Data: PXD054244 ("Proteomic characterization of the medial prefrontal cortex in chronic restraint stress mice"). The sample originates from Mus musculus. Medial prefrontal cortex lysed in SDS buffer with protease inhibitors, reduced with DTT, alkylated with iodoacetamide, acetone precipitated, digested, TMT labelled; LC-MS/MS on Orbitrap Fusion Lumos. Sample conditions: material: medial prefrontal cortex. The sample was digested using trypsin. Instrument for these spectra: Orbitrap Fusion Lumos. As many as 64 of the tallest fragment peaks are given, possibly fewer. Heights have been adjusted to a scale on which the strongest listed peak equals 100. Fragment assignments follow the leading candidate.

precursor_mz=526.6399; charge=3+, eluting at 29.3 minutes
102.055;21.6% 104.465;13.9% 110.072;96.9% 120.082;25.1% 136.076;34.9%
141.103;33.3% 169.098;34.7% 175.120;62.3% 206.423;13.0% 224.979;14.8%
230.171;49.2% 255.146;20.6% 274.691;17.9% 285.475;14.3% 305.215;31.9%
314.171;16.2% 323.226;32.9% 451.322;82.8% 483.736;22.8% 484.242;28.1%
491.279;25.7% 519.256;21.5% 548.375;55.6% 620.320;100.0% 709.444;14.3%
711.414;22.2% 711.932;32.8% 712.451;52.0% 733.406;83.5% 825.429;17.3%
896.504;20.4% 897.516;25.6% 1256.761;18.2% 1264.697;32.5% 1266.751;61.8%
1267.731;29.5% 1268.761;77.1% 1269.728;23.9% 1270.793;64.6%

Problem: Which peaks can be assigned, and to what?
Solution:
- 451.322: y_1
- 548.375: y_2
- 274.691: y_2++
- 491.279: b_2
- 620.320: b_3
- 733.406: b_4
- 102.055: imm(E)
- 305.215: tag ion

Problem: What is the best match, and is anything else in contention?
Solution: (tmtpro)-GEELPAEPK(tmtpro)
P(correct): 98%

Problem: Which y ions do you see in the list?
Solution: y1 and y2.

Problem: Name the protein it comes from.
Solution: Receptor-type tyrosine-protein phosphatase C (Ptprc, P06800), residues 1116 to 1124; the same sequence is also encoded elsewhere (other genes: 1).

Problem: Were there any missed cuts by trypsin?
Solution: The peptide contains none.